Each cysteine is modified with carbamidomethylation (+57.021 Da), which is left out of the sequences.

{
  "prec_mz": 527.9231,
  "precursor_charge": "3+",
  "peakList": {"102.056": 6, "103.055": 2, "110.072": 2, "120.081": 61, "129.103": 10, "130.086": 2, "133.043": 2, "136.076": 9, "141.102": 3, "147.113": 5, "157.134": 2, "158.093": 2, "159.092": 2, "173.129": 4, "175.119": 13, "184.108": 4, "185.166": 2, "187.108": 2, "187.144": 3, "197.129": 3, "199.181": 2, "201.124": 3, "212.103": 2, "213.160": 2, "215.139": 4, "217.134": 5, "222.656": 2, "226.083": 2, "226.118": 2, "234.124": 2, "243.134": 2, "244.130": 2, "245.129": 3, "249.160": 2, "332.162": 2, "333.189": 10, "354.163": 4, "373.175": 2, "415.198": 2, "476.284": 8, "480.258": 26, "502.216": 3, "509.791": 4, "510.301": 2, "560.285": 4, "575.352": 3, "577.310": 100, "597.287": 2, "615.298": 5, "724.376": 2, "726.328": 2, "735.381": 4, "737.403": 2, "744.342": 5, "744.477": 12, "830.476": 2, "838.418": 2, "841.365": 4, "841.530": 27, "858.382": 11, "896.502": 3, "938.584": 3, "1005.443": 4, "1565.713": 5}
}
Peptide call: DKEELENFPFSAR - 99%
Modified residues: none
Theoretical neutral mass: 1580.7471 Da
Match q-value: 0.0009
Protein match: Sodium stibogluconate resistance protein (Tb07.27E10.660, Q57ZF5)
Organism: Trypanosoma brucei
Neutral mass: 1580.747 Da
Peptide ends: one end was not made by the enzyme
Residues the ladder does not order: D1-K2, S11-A12
Ion assignments: 102.056 (immonium E); 120.081 (immonium F); 158.093 (y1-NH3); 175.119 (y1); 215.139 (internal EL-CO); 217.134 (internal FP-CO); 226.118 (b2-H2O); 243.134 (internal EL); 244.130 (b2); 245.129 (internal FP); 332.162 (internal PFS); 333.189 (y3); 373.175 (b3); 480.258 (y4); 502.216 (b4); 560.285 (y5-NH3); 577.310 (y5); 597.287 (b5-H2O); 615.298 (b5); 724.376 (y6); 726.328 (b6-H2O); 744.342 (b6); 838.418 (y7); 841.365 (b7-NH3); 858.382 (b7); 1005.443 (b8)

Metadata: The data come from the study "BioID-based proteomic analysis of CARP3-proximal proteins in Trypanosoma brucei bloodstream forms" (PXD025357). organism=Trypanosoma brucei. Conditions of this sample: material: cells; time: bloodstream form. Proteolysis: trypsin. Acquisition was done on Q Exactive. Fragment m/z values are singly charged equivalents where a charge could be assigned, and as recorded otherwise.